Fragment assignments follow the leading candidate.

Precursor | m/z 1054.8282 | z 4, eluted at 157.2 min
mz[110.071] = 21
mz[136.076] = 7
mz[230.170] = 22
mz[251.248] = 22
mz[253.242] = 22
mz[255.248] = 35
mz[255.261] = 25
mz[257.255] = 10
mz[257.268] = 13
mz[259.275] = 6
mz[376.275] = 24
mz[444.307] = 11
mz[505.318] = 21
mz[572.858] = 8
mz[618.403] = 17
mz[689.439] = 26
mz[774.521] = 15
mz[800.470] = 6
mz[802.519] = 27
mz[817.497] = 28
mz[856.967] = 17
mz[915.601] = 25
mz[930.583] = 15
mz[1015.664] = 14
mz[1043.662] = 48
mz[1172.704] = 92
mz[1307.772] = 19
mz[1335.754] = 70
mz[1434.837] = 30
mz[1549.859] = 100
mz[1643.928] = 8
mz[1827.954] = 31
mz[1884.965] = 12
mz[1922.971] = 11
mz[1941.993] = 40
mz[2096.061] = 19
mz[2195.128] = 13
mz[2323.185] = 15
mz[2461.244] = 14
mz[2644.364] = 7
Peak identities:
376.275: y1
505.318: y2
618.403: y3
689.439: y4
817.497: y5
930.583: y6
802.519: b3
915.601: b4
1043.662: b5
1172.704: b6
1335.754: b7
1434.837: b8
1549.859: b9
856.967: b10(2+)
1827.954: b11
1884.965: b12
1941.993: b13
2096.061: b15
2195.128: b16
2323.185: b17
2644.364: b20
800.470: y5-17
774.521: a3
1015.664: a5
1307.772: a7
110.071: immonium H
136.076: immonium Y
230.170: whole tag
Top candidate: [+229.1629]-K[+229.1629]SQIQEYVDYN[+0.9840]GGPGVQHIALNTSNIIQAIEK[+229.1629]
How sure: secure, 98%
Lower-ranked matches: none
Modified residues: a TMT 6/10/11-plex tag on the N-terminus, a TMT 6/10/11-plex tag on K1, deamidation on N11 and a TMT 6/10/11-plex tag on K32
Chemical formula: C179[13C]12H306N45[15N]3O58
Theoretical neutral mass: 4215.2784 Da
Explained intensity: 81%
Cleavages seen: 21 of 31
Measured neutral mass: 4215.284 Da
Residues whose order the peaks leave open: K1-Q3, P14-G15, H18-A20, L21-I26

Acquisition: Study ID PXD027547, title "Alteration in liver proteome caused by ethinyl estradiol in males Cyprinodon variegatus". The sample analysed here came from Cyprinodon variegatus. Conditions of this sample: run type: fraction series; material: liver; sex: male; TMT mix: 5 ethinyl estradiol 100 ng/L pools and 5 solvent control (DMSO) pools; time: 7 days exposure. The protein sample was treated with trypsin for digestion. MS/MS acquired on LTQ Orbitrap Elite.